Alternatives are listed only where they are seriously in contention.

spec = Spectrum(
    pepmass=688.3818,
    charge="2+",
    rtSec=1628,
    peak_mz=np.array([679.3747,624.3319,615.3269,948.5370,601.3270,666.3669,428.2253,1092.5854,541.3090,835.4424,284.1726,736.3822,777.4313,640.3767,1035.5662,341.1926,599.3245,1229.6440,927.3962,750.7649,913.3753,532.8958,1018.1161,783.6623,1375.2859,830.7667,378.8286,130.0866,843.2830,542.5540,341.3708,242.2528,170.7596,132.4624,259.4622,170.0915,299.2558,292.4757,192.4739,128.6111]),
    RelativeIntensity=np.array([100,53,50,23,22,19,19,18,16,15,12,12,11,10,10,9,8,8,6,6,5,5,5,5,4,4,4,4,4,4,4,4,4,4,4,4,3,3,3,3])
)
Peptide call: TRQNVHVLSGHK
Estimated probability: 0.99
Molecular formula: C58H98N22O17
Monoisotopic mass: 1374.7480 Da
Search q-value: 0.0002
From protein: Pre-mRNA-splicing factor prp5 (prp5, O13615)
Position in protein: 278-289
Fragment matches: y1-NH3 = 130.0866, y2 = 284.1726, y3 = 341.1926, y4 = 428.2253, y5 = 541.3090, b5 = 599.3245, b11(2+) = 615.3269, y6 = 640.3767, precursor-H2O(2+) = 679.3747, b6 = 736.3822, y7 = 777.4313, b7 = 835.4424, b8 = 948.5370, b9 = 1035.5662, b10 = 1092.5854, b11 = 1229.6440

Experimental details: This sample is of Schizosaccharomyces pombe origin. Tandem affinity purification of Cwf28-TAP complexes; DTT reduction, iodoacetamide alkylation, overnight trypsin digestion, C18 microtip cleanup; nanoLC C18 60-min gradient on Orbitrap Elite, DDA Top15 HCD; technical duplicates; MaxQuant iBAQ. Sample conditions: strain: h- cwf28-TAP::KanMX4; genotype: Cwf28 C-terminally TAP-tagged; material: tandem affinity purification eluate from cells; treatment: bait: Cwf28-TAP; medium: YE + 5S, 32 °C; extract: tandem affinity purification, tryptic digest. Enzymatic digestion was performed using trypsin. For these measurements the instrument was LTQ Orbitrap Elite and fragmentation was done by HCD.